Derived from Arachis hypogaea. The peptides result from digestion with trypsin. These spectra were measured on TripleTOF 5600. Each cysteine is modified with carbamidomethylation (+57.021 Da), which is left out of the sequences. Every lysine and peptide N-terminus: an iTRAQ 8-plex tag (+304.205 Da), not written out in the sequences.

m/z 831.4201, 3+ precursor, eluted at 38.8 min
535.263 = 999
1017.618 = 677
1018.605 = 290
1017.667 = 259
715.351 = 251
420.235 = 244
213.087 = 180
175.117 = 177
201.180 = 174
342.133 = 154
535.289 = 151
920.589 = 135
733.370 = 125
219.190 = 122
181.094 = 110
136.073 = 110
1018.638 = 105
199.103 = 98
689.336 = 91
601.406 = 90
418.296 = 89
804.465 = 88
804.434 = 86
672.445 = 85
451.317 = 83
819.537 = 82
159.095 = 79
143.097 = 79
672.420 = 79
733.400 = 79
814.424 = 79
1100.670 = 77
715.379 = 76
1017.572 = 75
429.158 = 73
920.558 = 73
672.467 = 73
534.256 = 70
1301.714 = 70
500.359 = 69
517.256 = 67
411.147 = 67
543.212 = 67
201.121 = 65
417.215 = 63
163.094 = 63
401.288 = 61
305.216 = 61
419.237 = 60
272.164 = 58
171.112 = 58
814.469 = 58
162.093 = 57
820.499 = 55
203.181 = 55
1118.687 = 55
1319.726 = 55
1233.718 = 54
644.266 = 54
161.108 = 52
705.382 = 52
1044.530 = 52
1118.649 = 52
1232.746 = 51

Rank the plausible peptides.
1) DDPTVPDESNTPTFATVILR, firm

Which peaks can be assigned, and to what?
175.117 y1 | 213.087 int(DP) | 342.133 int(PDE) | 401.288 y3 | 417.215 int(PTFA) | 420.235 b1 | 500.359 y4 | 517.256 b2-18 | 535.263 b2 | 601.406 y5 | 672.445 y6 | 715.351 b4-18 | 733.370 b4 | 814.424 b5-18 | 920.558 y8 | 1017.618 y9 | 1044.530 b7 | 1118.649 y10 | 1301.714 y12-18 | 1319.726 y12